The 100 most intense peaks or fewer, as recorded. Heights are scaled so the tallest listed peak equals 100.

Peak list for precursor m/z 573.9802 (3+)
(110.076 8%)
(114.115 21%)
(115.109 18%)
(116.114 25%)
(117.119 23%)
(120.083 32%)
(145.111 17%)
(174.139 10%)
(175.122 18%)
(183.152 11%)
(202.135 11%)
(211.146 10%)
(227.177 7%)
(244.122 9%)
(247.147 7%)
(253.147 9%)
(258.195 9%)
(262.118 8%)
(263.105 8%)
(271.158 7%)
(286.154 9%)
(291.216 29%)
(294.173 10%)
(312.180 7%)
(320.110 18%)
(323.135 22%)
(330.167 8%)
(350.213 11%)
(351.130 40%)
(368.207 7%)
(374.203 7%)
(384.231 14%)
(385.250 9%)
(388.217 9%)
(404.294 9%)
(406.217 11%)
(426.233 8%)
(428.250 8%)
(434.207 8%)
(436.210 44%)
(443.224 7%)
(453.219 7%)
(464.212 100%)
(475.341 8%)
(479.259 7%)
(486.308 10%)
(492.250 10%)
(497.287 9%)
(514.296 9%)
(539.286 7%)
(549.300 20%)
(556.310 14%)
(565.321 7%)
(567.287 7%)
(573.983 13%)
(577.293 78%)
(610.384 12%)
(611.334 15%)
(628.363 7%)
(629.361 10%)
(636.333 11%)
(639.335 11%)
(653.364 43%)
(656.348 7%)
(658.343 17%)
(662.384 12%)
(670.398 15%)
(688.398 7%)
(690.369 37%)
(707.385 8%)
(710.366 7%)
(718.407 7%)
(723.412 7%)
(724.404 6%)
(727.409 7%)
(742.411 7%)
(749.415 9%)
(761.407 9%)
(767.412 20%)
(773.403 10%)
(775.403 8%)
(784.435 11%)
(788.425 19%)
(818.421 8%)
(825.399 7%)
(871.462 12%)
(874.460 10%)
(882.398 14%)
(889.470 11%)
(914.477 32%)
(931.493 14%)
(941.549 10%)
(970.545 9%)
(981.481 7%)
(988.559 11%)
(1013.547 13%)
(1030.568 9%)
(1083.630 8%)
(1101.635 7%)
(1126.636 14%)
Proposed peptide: [iTRAQ4plex]-GC[Methylthio]LILVFNPLRER [99%]
PTMs: an iTRAQ 4-plex tag on the N-terminus and methylthio (MMTS) blocking on C2
Calculated mass: 1718.9446 Da
Cleavages seen: 9 of 12
Species: Acidithiobacillus ferrooxidans
Peaks accounted for: 114.12 = tag reporter, 115.11 = tag reporter, 116.11 = tag reporter, 117.12 = tag reporter, 120.08 = Imm-F, 174.14 = a1, 175.12 = y1, 202.14 = b1, 227.18 = int LI, 262.12 = int FN, 286.15 = y2-H2O, 323.14 = a2, 351.13 = b2, 436.21 = a3, 464.21 = b3, 549.30 = a4, 556.31 = y4-NH3, 573.98 = p^3, 577.29 = b4, 653.36 = y5-NH3, 662.38 = a5, 670.40 = y5, 690.37 = b5, 767.41 = y6-NH3, 784.44 = y6, 914.48 = y7-NH3, 931.49 = y7, 1013.55 = y8-NH3, 1030.57 = y8, 1126.64 = y9-NH3

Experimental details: The sample was taken from Acidithiobacillus ferrooxidans ATCC 53993. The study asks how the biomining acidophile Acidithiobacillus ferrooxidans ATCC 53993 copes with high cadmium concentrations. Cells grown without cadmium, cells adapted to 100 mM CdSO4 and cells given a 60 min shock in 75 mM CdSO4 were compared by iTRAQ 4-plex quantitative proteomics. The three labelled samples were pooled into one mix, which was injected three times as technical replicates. The peptides come from proteins digested with trypsin. Instrument: TripleTOF 5600.